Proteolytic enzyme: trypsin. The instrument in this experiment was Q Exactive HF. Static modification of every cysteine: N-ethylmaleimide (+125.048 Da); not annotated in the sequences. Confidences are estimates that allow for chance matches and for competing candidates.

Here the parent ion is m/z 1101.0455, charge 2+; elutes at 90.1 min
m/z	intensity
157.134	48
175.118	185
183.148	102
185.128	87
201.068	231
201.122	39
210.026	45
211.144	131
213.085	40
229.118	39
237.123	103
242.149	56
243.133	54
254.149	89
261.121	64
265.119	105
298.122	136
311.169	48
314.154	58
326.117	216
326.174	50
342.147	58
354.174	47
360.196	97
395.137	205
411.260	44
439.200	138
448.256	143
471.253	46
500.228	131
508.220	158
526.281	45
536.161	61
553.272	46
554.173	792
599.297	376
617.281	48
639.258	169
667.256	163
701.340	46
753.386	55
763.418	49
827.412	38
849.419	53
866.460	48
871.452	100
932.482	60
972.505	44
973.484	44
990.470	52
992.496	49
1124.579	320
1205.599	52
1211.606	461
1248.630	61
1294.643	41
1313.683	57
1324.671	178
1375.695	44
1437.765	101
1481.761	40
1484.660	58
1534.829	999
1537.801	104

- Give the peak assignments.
  * 175.118 = y1
* 183.148 = int(LP-CO)
* 201.068 = a1
* 201.122 = int(LS)
* 211.144 = int(LP)
* 229.118 = int(LD)
* 298.122 = a2
* 314.154 = int(CL-CO)
* 326.117 = b2
* 342.147 = int(CL)
* 411.260 = int(PLLS)
* 439.200 = int(PCL)
* 500.228 = y3
* 536.161 = b3-H2O
* 554.173 = b3
* 599.297 = y4
* 639.258 = a4
* 667.256 = b4
* 827.412 = y6
* 990.470 = b7
* 1124.579 = y9
* 1211.606 = y10
* 1437.765 = y12
* 1534.829 = y13

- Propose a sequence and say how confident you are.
  1. CPCLPLLSPSLLDVPCR: 0.99

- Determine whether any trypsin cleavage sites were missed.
  No.